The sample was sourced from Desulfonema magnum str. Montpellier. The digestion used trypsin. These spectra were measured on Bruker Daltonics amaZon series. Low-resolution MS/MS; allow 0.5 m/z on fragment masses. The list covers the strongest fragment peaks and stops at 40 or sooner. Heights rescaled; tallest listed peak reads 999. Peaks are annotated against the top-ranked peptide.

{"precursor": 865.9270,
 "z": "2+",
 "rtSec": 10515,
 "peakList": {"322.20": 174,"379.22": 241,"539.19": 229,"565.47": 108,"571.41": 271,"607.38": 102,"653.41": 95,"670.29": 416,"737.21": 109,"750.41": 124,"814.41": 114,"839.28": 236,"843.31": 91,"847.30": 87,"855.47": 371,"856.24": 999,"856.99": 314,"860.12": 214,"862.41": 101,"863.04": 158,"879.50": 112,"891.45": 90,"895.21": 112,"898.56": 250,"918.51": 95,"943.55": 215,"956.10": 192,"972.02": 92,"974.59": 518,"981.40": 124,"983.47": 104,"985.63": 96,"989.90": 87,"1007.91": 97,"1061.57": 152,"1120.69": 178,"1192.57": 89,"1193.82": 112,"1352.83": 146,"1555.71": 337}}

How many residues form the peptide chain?
Peptide length = 15 residues.

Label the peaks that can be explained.
322.20 [y2]; 379.22 [y3]; 539.19 [y4]; 670.29 [y5]; 898.56 [y7]; 750.41 [y12^2]; 571.41 [b6]; 1061.57 [b10]; 1192.57 [b11]; 856.99 [precursor-18^2]

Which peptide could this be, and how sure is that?
SGSLLIFDEVMC[+57.0215]GFR
Certainty: firm, 99%

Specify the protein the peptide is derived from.
Glutamate-1-semialdehyde 2,1-aminomutase (hemL, A0A975GKU8), residues 233 to 247.

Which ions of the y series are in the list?
y2, y3, y4, y5, y7 and y12.

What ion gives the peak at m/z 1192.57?
m/z: 1192.57 | Ion: b11 | Description: the first 11 residues (SGSLLIFDEVM), charge 1+

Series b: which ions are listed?
b6, b10 and b11.